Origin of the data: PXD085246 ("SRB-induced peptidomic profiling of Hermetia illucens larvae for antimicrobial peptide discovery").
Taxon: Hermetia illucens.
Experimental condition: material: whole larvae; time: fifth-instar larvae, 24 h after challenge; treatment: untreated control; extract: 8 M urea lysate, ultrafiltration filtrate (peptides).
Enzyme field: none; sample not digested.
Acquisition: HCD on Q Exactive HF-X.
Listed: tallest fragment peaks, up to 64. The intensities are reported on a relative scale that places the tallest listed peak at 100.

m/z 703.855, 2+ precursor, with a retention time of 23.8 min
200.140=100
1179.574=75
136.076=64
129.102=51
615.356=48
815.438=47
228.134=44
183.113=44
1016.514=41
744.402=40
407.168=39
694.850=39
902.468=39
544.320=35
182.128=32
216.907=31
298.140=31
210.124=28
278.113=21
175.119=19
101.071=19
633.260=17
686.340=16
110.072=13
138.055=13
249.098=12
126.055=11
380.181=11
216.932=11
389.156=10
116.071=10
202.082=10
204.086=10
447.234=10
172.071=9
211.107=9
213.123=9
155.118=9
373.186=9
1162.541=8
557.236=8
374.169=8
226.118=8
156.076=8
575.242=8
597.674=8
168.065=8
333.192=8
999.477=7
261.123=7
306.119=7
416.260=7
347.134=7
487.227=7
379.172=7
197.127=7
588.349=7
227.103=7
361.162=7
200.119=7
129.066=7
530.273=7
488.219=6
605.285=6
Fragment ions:
200.140 a2
1179.574 y11
136.076 imm(Y)
615.356 y6
815.438 y8
228.134 b2
1016.514 y10
744.402 y7
694.850 parent-H2O++
902.468 y9
544.320 y5
210.124 b2-H2O
278.113 internal YN
175.119 y1
101.071 a1
202.082 internal NS
211.107 b2-NH3
373.186 b3-H2O
1162.541 y11-NH3
374.169 b3-NH3
575.242 b5-NH3
999.477 y10-NH3
416.260 y3
487.227 b4-H2O
129.066 internal AG
488.219 b4-NH3
Suggested sequence: QVYNSAEAGAQIR
Est. probability: 99%
PTMs: none; Molecular formula: C59H95N19O21; Calculated mass: 1405.6950 Da; Explained intensity: 59%; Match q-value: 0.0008; Protein match: Pupal cuticle protein Edg-78E (HERILL_LOCUS13171, A0A7R8V1E0); Position in protein: 20-32; Species: Hermetia illucens; Order not fixed by the main ion series: Q1-V2, G9-A10, Q11-I12